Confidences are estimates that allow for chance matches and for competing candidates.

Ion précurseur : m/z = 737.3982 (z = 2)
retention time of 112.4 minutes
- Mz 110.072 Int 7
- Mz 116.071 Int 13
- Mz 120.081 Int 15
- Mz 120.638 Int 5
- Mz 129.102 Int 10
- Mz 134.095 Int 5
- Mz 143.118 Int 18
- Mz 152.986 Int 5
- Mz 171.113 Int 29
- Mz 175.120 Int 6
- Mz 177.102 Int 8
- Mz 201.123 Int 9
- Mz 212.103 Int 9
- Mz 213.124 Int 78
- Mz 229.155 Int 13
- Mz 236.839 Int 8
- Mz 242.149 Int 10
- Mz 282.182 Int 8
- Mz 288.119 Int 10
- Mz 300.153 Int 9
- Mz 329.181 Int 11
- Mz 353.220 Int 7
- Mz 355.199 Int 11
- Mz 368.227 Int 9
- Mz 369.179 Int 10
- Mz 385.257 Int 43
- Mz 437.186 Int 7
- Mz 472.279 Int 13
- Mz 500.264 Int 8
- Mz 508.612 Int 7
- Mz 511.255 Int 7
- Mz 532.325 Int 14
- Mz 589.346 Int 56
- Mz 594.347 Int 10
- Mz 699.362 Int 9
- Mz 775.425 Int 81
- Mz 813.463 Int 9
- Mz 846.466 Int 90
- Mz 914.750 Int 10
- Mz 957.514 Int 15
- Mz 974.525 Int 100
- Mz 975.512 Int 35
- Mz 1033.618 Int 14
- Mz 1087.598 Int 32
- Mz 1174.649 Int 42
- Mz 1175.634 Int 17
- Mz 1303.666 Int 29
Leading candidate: VAESLQAWGFPLR (confidence 0.99)
Modified residues: none
Elemental formula: C69H104N18O18
Monoisotopic mass: 1472.7776 Da
Intensity explained: 67%
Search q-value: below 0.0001
Residues whose order the peaks leave open: V1-A2, P11-L12
Explained peaks:
120.081,immonium F
143.118,a2
171.113,b2
175.120,y1
201.123,internal SL
242.149,internal LQ
288.119,internal AES
300.153,b3
329.181,internal SLQ
368.227,y3-NH3
369.179,b4-H2O
385.257,y3
472.279,a5
500.264,b5
532.325,y4
589.346,y5
699.362,b7
775.425,y6
846.466,y7
974.525,y8
1087.598,y9
1174.649,y10
1303.666,y11

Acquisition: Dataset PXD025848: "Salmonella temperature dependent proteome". Source species: Salmonella enterica subsp. enterica serovar Typhimurium str. 14028S. Recorded for this sample: strain: 14028s (NCTC 12023); genotype: wild type; material: whole cell lysate; treatment: growth temperature 20 °C; medium: LB medium. The proteins were cleaved with trypsin. MS/MS acquired on Q Exactive.